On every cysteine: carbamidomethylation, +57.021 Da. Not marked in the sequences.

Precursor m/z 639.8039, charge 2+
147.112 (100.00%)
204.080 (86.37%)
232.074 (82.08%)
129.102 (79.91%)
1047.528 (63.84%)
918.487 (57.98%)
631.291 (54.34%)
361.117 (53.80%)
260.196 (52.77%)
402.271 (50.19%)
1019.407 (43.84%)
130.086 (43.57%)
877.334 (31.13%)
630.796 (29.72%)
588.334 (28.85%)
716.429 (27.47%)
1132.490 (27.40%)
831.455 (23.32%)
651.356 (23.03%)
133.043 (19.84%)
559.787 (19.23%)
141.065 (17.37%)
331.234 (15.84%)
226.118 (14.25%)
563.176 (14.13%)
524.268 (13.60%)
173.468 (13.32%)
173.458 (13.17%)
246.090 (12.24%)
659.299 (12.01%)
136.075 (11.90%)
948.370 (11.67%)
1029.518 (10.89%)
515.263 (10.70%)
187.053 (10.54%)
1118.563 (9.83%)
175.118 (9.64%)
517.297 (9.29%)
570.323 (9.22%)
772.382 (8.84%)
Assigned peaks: 147.112 is y1+ +K | 260.196 is y2+ +L | 331.234 is y3+ +A | 402.271 is y4+ +A | 517.297 is y5+ +D | 588.334 is y6+ +A | 716.429 is y7+ +K | 831.455 is y8+ +D | 918.487 is y9+ +S | 1047.528 is y10+ +E | 524.268 is y10++ | 1118.563 is y11+ +A | 559.787 is y11++ | 232.074 is b2+ +CA | 361.117 is b3+ +E | 563.176 is b5+ +SD | 877.334 is b8+ +KAD | 948.370 is b9+ +A | 1019.407 is b10+ +A | 1132.490 is b11+ +L | 129.102 is y1-H2O+ | 130.086 is y1-NH3+ | 570.323 is y6-H2O+ | 1029.518 is y10-H2O+ | 515.263 is y10-H2O++ | 133.043 is a1+ | 204.080 is a2+ | 630.796 is prec-H2O++ | 631.291 is prec-NH3++
Rank 1: CAESDKADAALK [very strong]
Modified residues: only the fixed ones | Chemical formula: C51H87N15O21S | Calculated mass: 1277.5922 Da | Intensity explained: 88% | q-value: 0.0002 | Residues the ladder does not order: none

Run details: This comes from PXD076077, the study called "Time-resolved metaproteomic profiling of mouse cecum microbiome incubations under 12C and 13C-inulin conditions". Mouse cecal microbial communities were incubated anaerobically in diluted medium with inulin, either unlabeled or uniformly 13C-labeled, to trace substrate assimilation into proteins by proteomic stable isotope probing. Samples were taken over a 24-hour time course (0–24 h) with biological replicates and analysed by label-free metaproteomics. For digestion, trypsin was used. Acquisition details: instrument Orbitrap Fusion, fragmentation HCD.